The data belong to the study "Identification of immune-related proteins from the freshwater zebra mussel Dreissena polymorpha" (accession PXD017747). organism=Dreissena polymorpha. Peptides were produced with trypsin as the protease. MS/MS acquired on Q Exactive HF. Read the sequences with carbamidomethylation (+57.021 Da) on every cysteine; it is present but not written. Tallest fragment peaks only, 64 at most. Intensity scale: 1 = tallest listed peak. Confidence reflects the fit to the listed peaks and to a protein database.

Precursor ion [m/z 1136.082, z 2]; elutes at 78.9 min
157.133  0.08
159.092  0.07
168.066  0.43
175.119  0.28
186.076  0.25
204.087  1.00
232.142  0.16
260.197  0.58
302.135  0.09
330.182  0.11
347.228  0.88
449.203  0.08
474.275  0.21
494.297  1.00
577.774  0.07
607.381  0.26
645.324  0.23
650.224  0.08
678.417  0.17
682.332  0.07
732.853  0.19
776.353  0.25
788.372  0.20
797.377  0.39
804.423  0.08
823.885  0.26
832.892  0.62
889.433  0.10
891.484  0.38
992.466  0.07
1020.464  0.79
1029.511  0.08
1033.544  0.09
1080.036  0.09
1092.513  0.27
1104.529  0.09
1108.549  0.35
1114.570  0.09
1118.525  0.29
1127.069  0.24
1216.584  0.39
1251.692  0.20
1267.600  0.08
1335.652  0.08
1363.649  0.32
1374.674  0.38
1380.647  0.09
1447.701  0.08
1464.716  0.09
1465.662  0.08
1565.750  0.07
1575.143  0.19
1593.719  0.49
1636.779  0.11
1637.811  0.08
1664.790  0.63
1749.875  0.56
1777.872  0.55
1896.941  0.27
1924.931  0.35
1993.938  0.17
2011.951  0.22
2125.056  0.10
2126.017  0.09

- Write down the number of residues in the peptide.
  It has 19 residues.

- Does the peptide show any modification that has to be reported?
  No modification to report.

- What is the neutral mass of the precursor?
  First m/z − 1.00728, then × 2: 2270.149 Da.

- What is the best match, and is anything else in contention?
  ITCDCITRPVFTEAIFSLK
Chance of being right: 99%
Other candidates: nothing close

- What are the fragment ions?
  y2 = 260.20 | internal TEA = 302.14 | y3 = 347.23 | internal FTEA = 449.20 | y4 = 494.30 | y5 = 607.38 | internal PVFTEA = 645.32 | b5 = 650.22 | y6 = 678.42 | b11++ = 682.33 | b12++ = 732.85 | b13-H2O++ = 788.37 | b13++ = 797.38 | b14-H2O++ = 823.89 | b14++ = 832.89 | b15++ = 889.43 | y15++ = 891.48 | a8 = 992.47 | b8 = 1020.46 | p-H2O++ = 1127.07 | b10 = 1216.58 | y11 = 1251.69 | a11 = 1335.65 | b11 = 1363.65 | b12 = 1464.72 | a13 = 1565.75 | b13 = 1593.72 | a14 = 1636.78 | b14 = 1664.79 | a15 = 1749.88 | b15 = 1777.87 | a16 = 1896.94 | b16 = 1924.93 | b17-H2O = 1993.94 | b17 = 2011.95 | b18 = 2125.06

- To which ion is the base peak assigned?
  The ion y4 accounts for m/z 494.297: the last 4 residues (FSLK), charge 1+.

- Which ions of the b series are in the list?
  b5, b8, b10, b11, b12, b13, b14, b15, b16, b17 and b18.